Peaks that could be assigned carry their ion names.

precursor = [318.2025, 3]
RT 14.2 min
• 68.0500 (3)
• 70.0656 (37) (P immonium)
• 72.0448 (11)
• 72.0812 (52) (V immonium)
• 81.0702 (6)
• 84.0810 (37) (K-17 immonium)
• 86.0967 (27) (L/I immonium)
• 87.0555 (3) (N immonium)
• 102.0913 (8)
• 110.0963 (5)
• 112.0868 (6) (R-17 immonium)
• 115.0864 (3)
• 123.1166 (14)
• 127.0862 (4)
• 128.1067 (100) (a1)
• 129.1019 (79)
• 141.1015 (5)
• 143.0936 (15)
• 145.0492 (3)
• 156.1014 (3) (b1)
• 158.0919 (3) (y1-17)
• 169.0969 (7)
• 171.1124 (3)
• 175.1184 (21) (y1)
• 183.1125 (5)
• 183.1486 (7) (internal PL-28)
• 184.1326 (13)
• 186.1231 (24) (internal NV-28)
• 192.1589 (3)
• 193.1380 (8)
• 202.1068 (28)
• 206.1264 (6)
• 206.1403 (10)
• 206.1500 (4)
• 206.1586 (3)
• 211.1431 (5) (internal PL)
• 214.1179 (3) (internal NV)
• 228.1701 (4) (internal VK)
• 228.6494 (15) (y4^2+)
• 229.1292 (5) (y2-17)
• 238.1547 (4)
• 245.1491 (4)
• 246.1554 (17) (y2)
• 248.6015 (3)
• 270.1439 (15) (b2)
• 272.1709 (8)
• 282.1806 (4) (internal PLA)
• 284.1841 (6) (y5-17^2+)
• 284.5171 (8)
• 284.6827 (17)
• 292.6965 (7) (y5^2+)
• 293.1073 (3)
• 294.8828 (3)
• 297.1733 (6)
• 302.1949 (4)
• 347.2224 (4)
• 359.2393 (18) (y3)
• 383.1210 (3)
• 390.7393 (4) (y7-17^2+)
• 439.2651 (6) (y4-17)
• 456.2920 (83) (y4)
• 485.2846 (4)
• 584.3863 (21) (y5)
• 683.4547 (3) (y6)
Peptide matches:
1. (ac)-LNVKPLAR: fairly confident
PTMs: acetylation on the N-terminus | Formula: C43H77N13O11 | Explained intensity: 63% | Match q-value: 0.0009 | Protein match: Acetyl-CoA acetyltransferase, mitochondrial (Acat1, Q8QZT1) | Species: Mus musculus | Residues whose order the peaks leave open: none

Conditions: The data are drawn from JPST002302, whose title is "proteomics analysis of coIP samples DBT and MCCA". Species sampled: Mus musculus. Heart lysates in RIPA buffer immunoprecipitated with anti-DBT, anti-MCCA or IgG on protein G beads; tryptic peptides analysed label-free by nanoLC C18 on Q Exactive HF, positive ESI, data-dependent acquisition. The protease used was trypsin. Precursors were fragmented using HCD.